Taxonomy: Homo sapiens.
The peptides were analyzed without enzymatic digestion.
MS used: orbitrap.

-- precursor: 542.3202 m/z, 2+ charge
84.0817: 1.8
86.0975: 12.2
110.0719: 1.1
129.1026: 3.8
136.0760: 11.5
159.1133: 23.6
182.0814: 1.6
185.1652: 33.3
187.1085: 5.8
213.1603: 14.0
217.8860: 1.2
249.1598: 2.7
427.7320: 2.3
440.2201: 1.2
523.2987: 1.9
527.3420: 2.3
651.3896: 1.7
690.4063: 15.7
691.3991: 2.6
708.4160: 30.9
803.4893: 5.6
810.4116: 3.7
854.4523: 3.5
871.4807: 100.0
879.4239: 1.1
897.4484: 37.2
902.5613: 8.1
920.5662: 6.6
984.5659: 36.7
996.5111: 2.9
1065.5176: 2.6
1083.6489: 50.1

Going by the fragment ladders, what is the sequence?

With a charge of 2+, the precursor at m/z 542.3202 amounts to 1082.626 Da as a neutral molecule.

Here is the y series, read from the C-terminus and starting from water plus a proton (19.018):
y1 182.0814: +163.0636 = Y
y 523.2987: +341.2173 = residues left unassigned
y 651.3896: +128.0909 = K
y 708.4160: +57.0264 = G
y 871.4807: +163.0647 = Y
y 984.5659: +113.0852 = L/I
MH+ - last y ion: 99.07 = V

b series, read from the N-terminus, starting from a proton (1.007):
b2 213.1603: +212.1530 = a gap consistent with L/I + V
b 902.5613: +689.4010 = residues left unassigned
From the final b ion to the whole peptide (MH+ minus water): 163.06 = Y

What the steps support is VLYGK(341.2173 Da)Y; they leave the rest open. L stands for leucine or isoleucine, which have the same mass.

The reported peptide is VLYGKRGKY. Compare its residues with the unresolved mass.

341.2173 = RGK (calculated 341.218)
Total: 1082.624 Da calculated, 1082.626 Da from the precursor.

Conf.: very high, 99%
Matched peaks: y1 at 182.0814 | y4 at 523.2987 | y5 at 651.3896 | y6 at 708.4160 | y7 at 871.4807 | y8 at 984.5659 | b2 at 213.1603 | b8 at 902.5613 | y7-NH3 at 854.4523 | y7-NH3^2 at 427.7320 | a2 at 185.1652 | imm. K-NH3 at 84.0817 | imm. L/I at 86.0975 | imm. Y at 136.0760